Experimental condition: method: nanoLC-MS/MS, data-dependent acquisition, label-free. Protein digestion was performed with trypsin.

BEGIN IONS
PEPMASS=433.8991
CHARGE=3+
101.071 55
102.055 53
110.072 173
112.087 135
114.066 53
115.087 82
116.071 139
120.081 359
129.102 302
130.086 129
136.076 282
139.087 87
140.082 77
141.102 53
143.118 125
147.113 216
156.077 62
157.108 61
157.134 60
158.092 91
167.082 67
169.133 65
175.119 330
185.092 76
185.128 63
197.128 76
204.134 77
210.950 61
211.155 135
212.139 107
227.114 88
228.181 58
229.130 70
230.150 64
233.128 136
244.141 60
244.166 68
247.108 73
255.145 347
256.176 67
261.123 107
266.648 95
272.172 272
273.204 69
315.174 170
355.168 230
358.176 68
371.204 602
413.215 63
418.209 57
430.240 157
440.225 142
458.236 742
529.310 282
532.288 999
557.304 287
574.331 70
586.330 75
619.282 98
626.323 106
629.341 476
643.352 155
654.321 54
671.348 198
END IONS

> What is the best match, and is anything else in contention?
RVDSVNPPYPR
Posterior probability: 99%

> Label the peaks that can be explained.
175.12 y1
272.17 y2
532.29 y4
266.65 y4^2
629.34 y5
315.17 y5^2
256.18 b2
371.20 b3
458.24 b4
557.30 b5
671.35 b6
157.11 y1-H2O
158.09 y1-NH3
255.15 y2-NH3
418.21 y3-NH3
413.22 y7-NH3^2
120.08 b2-NH3^2
440.23 b4-H2O
654.32 b6-NH3
228.18 a2
430.24 a4
529.31 a5
643.35 a6
233.13 internal PY-CO
261.12 internal PY
358.18 internal PPY
112.09 imm R-NH3
136.08 imm Y

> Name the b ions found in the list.
b2, b3, b4, b5 and b6.

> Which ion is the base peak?
The peak at m/z 532.288 comes from y4, that is, the last 4 residues (PYPR), charge 1+.